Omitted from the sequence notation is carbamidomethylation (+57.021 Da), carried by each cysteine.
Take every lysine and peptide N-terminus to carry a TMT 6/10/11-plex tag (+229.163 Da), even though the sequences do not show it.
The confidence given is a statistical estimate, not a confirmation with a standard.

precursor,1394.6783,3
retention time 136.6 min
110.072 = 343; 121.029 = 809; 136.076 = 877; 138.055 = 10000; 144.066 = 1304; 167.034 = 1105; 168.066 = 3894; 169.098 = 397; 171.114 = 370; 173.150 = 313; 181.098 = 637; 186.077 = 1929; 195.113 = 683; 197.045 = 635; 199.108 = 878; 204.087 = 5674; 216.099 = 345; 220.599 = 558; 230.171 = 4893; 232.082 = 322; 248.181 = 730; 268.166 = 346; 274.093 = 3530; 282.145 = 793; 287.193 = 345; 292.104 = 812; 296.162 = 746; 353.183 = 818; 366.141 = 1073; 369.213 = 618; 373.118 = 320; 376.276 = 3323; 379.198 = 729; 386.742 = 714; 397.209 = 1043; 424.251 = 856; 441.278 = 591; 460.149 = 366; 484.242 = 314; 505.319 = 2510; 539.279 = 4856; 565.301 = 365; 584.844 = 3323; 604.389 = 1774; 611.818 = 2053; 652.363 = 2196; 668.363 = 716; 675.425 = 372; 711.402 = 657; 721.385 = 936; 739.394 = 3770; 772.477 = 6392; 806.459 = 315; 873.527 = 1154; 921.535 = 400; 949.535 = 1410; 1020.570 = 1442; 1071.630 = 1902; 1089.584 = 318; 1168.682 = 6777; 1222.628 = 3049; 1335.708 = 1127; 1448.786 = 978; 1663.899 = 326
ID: GHDLSPLASDILTNTS(+79.97)GSMDEGDDYLPPTTPAVEK
P(correct): 0.35
Alternatives: GHDLSPLASDILTNTSGS(+79.97)MDEGDDYLPPTTPAVEK, probability 0.30; GHDLSPLASDILTNT(+79.97)SGSMDEGDDYLPPTTPAVEK, probability 0.20; GHDLSPLASDILTNTSGSMDEGDDY(+79.97)LPPTTPAVEK, probability 0.05
Positional isomers that this scan does not fully resolve.
From protein: Microtubule-associated protein 2 (Map2, P20357); Precursor neutral mass: 4181.013 Da
Assigned peaks for the first candidate:
  1168.682 y9
  772.477 y5
  230.171 tag ion
  539.279 b3
  739.394 b5
  376.276 y1
  584.844 y9²⁺
  1222.628 b10
  505.319 y2
  652.363 b4
  611.818 b10²⁺
  1071.630 y8
  604.389 y3
  1020.570 b8
  949.535 b7
  873.527 y6
  1335.708 b11
  397.209 PPTT internal
  1448.786 b12
  721.385 b5-H2O
  199.108 PT internal
  136.076 immonium Y
  424.251 b2
  296.162 PPT internal
  668.363 b11²⁺
  386.742 y5²⁺
  195.113 PP internal
  711.402 a5
  181.098 PT-H2O internal
  369.213 SPLA internal
  921.535 a7
  169.098 PA internal
  675.425 y4
  171.114 AV internal
  565.301 PPTTPA internal
  268.166 PAV internal
  216.099 TN internal
  287.193 b1
  110.072 immonium H
  1663.899 b14
  1089.584 b9-H2O
  484.242 PLASD internal

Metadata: Species sampled: Mus musculus. Urea lysis, trypsin digestion, TMT 6/10-plex labelling, pTyr IP plus IMAC, pSer/pThr motif IP, high-pH fractionation, Fe-NTA; nanoLC-MS/MS on Q Exactive Plus/HF-X Orbitrap, HCD. Conditions of this sample: method: TMT labelled, phosphopeptide enrichment, LC-MS/MS. Digestion: trypsin. The fragments were produced by HCD.